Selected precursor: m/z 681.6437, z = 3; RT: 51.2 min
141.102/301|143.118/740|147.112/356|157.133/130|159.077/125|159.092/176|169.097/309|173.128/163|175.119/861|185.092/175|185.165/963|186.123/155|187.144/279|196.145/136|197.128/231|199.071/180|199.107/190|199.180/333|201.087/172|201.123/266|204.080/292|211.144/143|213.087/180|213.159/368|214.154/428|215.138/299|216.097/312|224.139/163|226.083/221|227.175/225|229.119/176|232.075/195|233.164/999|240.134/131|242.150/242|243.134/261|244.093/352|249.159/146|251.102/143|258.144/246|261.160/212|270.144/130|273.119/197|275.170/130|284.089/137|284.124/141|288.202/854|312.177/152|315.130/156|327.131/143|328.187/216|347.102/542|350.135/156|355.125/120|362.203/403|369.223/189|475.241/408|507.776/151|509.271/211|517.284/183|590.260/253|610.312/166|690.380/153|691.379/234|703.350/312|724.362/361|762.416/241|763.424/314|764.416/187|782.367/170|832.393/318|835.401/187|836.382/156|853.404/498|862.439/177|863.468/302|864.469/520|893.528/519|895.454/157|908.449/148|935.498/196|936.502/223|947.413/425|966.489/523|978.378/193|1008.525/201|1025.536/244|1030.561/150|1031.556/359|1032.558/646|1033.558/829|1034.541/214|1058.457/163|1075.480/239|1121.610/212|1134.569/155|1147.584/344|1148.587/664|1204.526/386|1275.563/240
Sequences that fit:
1. SSSAEESGQDVLENTFSQK, almost certain
Modifications: none; Calculated monoisotopic mass: 2041.9076 Da; Error: +0.8 ppm; Backbone bonds with an ion: 8 of 18; Taxon: Homo sapiens; Precursor neutral mass: 2041.909 Da; Residues whose order the peaks leave open: S1-V11
Fragment ions:
147.112	y1
275.170	y2
362.203	y3
509.271	y4
610.312	y5
724.362	y6
853.404	y7
966.489	y8
258.144	y2-NH3
835.401	y7-H2O
836.382	y7-NH3
782.367	y14-H2O²⁺
244.093	b3-H2O
315.130	b4-H2O

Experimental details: This sample is of Homo sapiens origin. Recorded for this sample: strain: RT-112; material: cultured cells; genotype: HDAC5 overexpression (lentiviral); health: urothelial carcinoma; medium: DMEM GlutaMAX with 10% fetal calf serum. Protease used: trypsin. Recorded with HCD fragmentation (instrument: Q Exactive).